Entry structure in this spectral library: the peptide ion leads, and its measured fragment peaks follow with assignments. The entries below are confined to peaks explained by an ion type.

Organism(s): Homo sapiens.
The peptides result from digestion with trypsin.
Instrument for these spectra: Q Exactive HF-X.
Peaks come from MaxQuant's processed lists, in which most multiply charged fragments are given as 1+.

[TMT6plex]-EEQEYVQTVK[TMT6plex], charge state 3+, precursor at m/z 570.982
101.071(15) (Imm-Q) / 136.076(56) (Imm-Y) / 230.170(100) (tag ion) / 376.276(82) (y1) / 475.344(22) (y2) / 576.392(30) (y3)
616.314(18) (b3) / 704.451(12) (y4) / 745.357(57) (b4) / 908.421(22) (b5)
Certainty: probable

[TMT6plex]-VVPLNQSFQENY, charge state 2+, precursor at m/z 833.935
101.071(12) (Imm-Q) / 120.081(45) (Imm-F) / 136.076(28) (Imm-Y) / 182.081(6) (y1) / 207.113(7) (internal SF-CO) / 216.098(6) (internal QS)
230.170(88) (tag ion) / 235.107(7) (internal SF) / 243.108(6) (internal NQ) / 258.108(11) (internal QE) / 276.134(10) (internal FQ) / 301.243(11) (a1)
325.187(7) (internal PLN) / 329.238(43) (b1) / 400.311(7) (a2) / 428.307(100) (b2) / 525.359(13) (b3) / 638.443(32) (b4)
752.486(24) (b5) / 880.546(10) (b6)
Certainty: confident

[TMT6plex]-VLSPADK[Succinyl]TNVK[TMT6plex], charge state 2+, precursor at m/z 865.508
230.170(81) (tag ion) / 301.243(17) (a1) / 329.238(40) (b1) / 376.275(29) (y1) / 442.323(29) (b2) / 475.344(6) (y2)
501.360(4) (a3) / 529.354(23) (b3) / 589.386(8) (y3) / 690.433(8) (y4) / 697.445(4) (b5) / 812.472(18) (b6)
856.997(5) (prec-NH3 2+) / 918.546(13) (y5) / 1201.662(19) (y8) / 1255.666(6) (b9) / 1288.694(7) (y9) / 1401.774(8) (y10)
1730.009(100) (prec)
Certainty: probable

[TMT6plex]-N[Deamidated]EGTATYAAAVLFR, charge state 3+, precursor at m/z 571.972
120.081(10) (Imm-F) / 136.076(100) (Imm-Y) / 143.082(6) (internal AA) / 175.119(20) (y1) / 214.119(6) (internal AAA) / 230.170(14) (tag ion)
242.150(8) (internal AAV) / 305.161(13) (y2-NH3) / 322.188(11) (y2) / 345.197(23) (b1) / 418.244(8) (y3-NH3) / 435.271(16) (y3)
474.242(5) (b2) / 531.261(12) (b3) / 534.340(18) (y4) / 604.314(6) (a4) / 605.377(31) (y5) / 614.299(18) (b4-H2O)
632.310(27) (b4) / 675.352(7) (a5) / 676.414(43) (y6) / 685.337(8) (b5-H2O) / 703.347(31) (b5) / 747.451(43) (y7)
776.399(7) (a6) / 786.384(64) (b6-H2O) / 804.395(38) (b6) / 910.514(13) (y8) / 949.445(7) (b7-H2O)
Certainty: confident